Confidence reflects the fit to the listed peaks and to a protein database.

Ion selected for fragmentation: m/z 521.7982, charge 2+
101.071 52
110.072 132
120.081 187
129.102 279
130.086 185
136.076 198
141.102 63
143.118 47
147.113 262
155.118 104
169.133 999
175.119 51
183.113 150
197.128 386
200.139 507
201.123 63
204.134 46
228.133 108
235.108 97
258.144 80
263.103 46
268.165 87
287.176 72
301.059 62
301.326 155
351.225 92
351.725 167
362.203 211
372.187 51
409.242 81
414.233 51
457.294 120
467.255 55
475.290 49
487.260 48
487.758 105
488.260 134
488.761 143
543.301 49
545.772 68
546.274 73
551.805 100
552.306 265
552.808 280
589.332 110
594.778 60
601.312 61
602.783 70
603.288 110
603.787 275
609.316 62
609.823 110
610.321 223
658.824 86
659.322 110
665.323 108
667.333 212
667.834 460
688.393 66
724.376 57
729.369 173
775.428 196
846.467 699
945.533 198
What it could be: {"PVASVNISQK": 0.99}
PTMs: none; Elemental formula: C45H79N13O15; Precursor error: -0.0 ppm; Bonds covered: 8 of 9; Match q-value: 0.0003; From protein: Tyrosine-protein phosphatase non-receptor type 23 (Ptpn23, Q6PB44); Position in protein: 1524-1533; Protein's organism: Mus musculus; Measured neutral mass: 1041.582 Da; Order not fixed by the main ion series: S8-Q9
Explained peaks: y1 = 147.113 | y3 = 362.203 | y4 = 475.290 | y5 = 589.332 | y6 = 688.393 | y7 = 775.428 | y8 = 846.467 | y9 = 945.533 | b2 = 197.128 | b3 = 268.165 | y1-H2O = 129.102 | y1-NH3 = 130.086 | y2-NH3 = 258.144 | a2 = 169.133 | int(ASVN) = 372.187 | int(SVNI) = 414.233 | immonium Q = 101.071

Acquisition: Species: Mus musculus. Recorded for this sample: strain: C57BL/10J; extract: SDS lysate, MED FASP LysC and trypsin digest. Proteins were proteolysed with trypsin. These are HCD spectra acquired on Q Exactive HF.